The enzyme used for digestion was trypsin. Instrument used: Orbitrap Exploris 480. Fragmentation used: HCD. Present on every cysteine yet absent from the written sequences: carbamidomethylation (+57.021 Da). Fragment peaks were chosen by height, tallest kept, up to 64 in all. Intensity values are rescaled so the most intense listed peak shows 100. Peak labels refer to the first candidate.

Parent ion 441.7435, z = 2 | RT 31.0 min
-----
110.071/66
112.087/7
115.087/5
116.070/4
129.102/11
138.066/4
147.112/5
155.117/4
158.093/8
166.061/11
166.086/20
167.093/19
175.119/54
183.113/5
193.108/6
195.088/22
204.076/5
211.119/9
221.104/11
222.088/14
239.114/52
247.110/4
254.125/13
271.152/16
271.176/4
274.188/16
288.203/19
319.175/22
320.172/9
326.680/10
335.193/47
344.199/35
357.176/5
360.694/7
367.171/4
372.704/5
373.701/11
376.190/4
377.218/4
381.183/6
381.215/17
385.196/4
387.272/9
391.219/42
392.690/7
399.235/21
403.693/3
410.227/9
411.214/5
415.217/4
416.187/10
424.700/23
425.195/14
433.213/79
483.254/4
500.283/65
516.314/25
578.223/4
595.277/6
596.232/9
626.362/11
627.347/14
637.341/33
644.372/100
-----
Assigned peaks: y1 +R at 175.12, y2 +L at 288.20, y3 +V at 387.27, y4 +E at 516.31, y5 +Q at 644.37, y6(2+) +H at 391.22, b2 +TH at 239.11, b3 +Q at 367.17, b5 +EV at 595.28, y1-NH3 at 158.09, y2-NH3 at 271.18, y5-H2O at 626.36, y5-NH3 at 627.35, b2-H2O at 221.10, a2 at 211.12, int(QEV) at 357.18, immonium H at 110.07, immonium R-NH3 at 112.09
Leading candidate: THQEVLR
Chance of being right: 99%
PTMs: none
Share of listed intensity explained: 41%
Bonds covered: 6 of 6
Observed mass: 881.472 Da
Stretches of unproven order: none